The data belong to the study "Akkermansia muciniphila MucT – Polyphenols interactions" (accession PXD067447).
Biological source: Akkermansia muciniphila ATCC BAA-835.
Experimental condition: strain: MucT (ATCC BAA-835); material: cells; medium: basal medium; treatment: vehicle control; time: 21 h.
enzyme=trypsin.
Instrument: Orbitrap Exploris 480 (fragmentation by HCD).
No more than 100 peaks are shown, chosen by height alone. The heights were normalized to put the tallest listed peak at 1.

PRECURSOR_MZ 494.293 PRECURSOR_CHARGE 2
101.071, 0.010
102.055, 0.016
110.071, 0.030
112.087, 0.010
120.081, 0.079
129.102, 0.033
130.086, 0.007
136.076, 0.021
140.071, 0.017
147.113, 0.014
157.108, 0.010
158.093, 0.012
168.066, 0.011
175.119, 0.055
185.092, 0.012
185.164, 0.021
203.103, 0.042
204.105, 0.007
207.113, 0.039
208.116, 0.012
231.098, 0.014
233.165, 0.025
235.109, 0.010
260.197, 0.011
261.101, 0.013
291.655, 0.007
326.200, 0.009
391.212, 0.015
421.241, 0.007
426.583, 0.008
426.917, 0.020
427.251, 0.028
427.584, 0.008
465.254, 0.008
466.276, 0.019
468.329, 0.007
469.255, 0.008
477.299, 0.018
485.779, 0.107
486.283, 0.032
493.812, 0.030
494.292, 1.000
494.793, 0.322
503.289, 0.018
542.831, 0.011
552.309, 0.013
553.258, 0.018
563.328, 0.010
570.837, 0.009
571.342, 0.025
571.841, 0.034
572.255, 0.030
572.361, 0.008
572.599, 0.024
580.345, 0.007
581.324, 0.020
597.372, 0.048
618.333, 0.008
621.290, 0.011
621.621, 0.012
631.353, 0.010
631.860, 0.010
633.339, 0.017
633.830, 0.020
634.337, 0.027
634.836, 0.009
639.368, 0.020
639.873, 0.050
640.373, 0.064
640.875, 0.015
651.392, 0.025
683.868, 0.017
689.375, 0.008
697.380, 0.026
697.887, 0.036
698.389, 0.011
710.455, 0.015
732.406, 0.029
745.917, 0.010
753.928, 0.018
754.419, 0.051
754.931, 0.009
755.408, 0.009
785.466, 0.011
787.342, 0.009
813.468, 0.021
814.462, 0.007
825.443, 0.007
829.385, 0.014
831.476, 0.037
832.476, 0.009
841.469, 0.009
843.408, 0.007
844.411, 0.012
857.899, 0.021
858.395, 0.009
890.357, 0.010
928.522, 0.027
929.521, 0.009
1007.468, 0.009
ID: RVVLEICR
Certainty: 99%
Modifications: none
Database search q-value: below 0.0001
Protein: Branched-chain-amino-acid aminotransferase (ilvE, B2UQ25)
Protein positions: 212-219
Residues the ladder does not order: none
Peak labels: 494.29 (parent(2+)), 494.79 (parent(2+) isotope), 485.78 (parent-NH3(2+)), 175.12 (y1), 597.37 (b5), 831.48 (y7), 486.28 (parent-NH3(2+) isotope), 732.41 (y6), 813.47 (b7), 633.34 (y5), 102.06 (E immonium), 391.21 (y3), 710.46 (b6), 261.10 (y2-NH3), 158.09 (y1-NH3), 785.47 (a7), 157.11 (y1-H2O), 112.09 (R-NH3 immonium), 832.48 (y7 isotope), 468.33 (b4), 580.35 (b5-NH3)